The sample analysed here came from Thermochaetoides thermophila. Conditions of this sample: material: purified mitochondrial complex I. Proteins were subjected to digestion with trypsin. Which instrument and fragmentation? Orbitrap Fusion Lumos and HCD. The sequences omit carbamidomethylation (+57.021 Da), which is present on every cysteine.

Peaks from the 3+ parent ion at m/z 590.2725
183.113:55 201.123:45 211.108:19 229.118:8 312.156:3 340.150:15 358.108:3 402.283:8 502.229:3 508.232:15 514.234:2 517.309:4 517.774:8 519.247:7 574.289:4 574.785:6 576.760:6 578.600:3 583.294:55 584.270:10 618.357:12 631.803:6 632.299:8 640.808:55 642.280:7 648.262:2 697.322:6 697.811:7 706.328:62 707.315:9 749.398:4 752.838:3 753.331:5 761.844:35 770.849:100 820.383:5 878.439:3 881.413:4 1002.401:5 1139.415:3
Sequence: EVEMDMREMTDRVK - high
Modified residues: none | Formula: C70H121N21O26S3 | Calculated mass: 1767.7954 Da | Mass error: +0.2 ppm | Explained intensity: 79% | Bond coverage: 11 of 13 | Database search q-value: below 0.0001 | From protein: NADH-ubiquinone oxidoreductase-like protein (CTHT_0011100, G0S0S8) | Residues: 107-120 | Protein's organism: Chaetomium thermophilum | Observed mass: 1767.796 Da
Assignments: 770.849: y12++, 706.328: y11++, 640.808: y10++, 583.294: y9++, 201.123: a2+, 761.844: y12-H2O++, 211.108: b2-H2O+, 340.150: b3-H2O+, 618.357: y5+, 584.270: p-H2O+++, 229.118: b2+, 402.283: y3+, 632.299: y10-NH3++, 517.774: y8++, 697.811: y11-NH3++, 631.803: y10-H2O++, 574.785: y9-NH3++, 697.322: y11-H2O++, 1002.401: b8-H2O+, 820.383: y13++, 517.309: y4+, 574.289: y9-H2O++, 749.398: y6+, 878.439: y7+, 514.234: y12+++